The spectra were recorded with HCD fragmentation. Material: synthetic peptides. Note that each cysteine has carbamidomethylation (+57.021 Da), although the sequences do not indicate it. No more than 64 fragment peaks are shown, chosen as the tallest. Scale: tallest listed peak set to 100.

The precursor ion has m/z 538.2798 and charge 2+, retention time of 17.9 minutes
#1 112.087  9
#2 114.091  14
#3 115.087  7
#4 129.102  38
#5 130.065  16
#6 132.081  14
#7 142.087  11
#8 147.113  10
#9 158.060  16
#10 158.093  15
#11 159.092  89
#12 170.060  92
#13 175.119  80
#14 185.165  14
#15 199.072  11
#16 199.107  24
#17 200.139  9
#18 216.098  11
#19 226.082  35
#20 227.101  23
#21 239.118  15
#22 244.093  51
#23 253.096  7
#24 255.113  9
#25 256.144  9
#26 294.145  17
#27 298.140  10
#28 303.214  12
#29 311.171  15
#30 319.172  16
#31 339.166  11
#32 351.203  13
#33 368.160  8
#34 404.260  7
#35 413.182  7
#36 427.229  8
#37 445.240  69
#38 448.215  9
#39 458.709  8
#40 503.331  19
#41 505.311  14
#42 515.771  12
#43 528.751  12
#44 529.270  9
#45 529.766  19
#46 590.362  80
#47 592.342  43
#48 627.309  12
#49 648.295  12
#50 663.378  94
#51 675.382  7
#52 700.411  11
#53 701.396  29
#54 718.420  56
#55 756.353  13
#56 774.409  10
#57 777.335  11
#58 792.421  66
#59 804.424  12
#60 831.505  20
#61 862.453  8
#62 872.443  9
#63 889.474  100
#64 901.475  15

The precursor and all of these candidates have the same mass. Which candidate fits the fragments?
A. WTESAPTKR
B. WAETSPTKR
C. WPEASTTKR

The answer is C, WPEASTTKR.

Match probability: 99%
Ion assignments: {"112.09": "Imm-R-NH3", "158.09": "y1-NH3+", "159.09": "Imm-W", "175.12": "y1+", "199.11": "internal-PE-CO", "227.10": "internal-PE", "256.14": "a2+", "298.14": "internal-PEA", "303.21": "y2+", "404.26": "y3+", "413.18": "b3+", "445.24": "y8++", "505.31": "y4+", "529.27": "p-H2O++", "529.77": "p-NH3++", "592.34": "y5+", "663.38": "y6+", "774.41": "y7-H2O+", "792.42": "y7+", "872.44": "y8-NH3+", "889.47": "y8+"}
Probable second peptide in the scan: ENIQSSLKR, 2+, precursor 537.80. Ions: b2+ 244.09, y4+ 503.33, y5+ 590.36, y6+ 718.42, y7+ 831.51